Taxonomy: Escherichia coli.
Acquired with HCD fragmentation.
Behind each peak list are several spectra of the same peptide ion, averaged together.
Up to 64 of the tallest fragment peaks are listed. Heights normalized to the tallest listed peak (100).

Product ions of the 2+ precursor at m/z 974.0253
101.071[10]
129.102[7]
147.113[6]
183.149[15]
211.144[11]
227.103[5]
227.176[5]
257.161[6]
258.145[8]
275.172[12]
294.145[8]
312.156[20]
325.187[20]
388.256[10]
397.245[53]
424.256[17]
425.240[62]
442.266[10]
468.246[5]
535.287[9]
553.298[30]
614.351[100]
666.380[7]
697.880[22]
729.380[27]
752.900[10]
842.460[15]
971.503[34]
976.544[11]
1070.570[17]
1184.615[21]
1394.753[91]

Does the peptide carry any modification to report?
Yes (cyclisation to pyroglutamate on Q1).

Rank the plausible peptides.
Q[-17.0265]SLLQPLNVEIDPEIQK, 99%

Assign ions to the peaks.
* 101.07 = Imm-Q
* 129.10 = y1-H2O
* 147.11 = y1
* 183.15 = internal PL-CO
* 211.14 = internal PL
* 227.10 = internal PE
* 227.18 = internal LL
* 257.16 = y2-H2O
* 258.15 = y2-NH3
* 275.17 = y2
* 294.15 = b3-H2O
* 312.16 = b3
* 325.19 = internal PLN
* 388.26 = y3
* 397.25 = a4
* 424.26 = internal PLNV
* 425.24 = b4
* 442.27 = internal SLLQ
* 468.25 = internal PEIQ
* 535.29 = b5-H2O
* 553.30 = b5
* 614.35 = y5
* 666.38 = internal PLNVEI
* 697.88 = y12^2
* 729.38 = y6
* 752.90 = y13-H2O^2
* 842.46 = y7
* 971.50 = y8
* 976.54 = b9
* 1070.57 = y9
* 1184.62 = y10
* 1394.75 = y12

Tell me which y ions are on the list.
y1, y2, y3, y5, y6, y7, y8, y9, y10 and y12.

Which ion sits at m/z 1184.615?
You are looking at y10 at m/z 1184.615, which corresponds to the last 10 residues (NVEIDPEIQK), charge 1+.

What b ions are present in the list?
b3, b4, b5 and b9.